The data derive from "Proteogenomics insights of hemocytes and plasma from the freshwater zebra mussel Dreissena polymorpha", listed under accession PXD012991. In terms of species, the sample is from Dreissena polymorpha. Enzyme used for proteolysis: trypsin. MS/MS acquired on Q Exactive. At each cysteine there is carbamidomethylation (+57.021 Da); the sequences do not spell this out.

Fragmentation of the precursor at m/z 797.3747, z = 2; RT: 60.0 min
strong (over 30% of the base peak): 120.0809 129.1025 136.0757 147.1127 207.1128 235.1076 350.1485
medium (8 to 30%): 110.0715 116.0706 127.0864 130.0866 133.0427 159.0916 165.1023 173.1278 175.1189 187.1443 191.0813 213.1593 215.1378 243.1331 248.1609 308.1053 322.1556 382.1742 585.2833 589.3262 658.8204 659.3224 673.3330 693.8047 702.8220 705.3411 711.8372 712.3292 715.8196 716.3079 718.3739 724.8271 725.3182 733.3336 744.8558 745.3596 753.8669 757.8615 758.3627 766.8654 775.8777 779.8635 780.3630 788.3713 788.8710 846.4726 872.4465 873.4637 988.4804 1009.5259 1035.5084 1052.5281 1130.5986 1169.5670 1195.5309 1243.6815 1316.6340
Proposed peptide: no confident match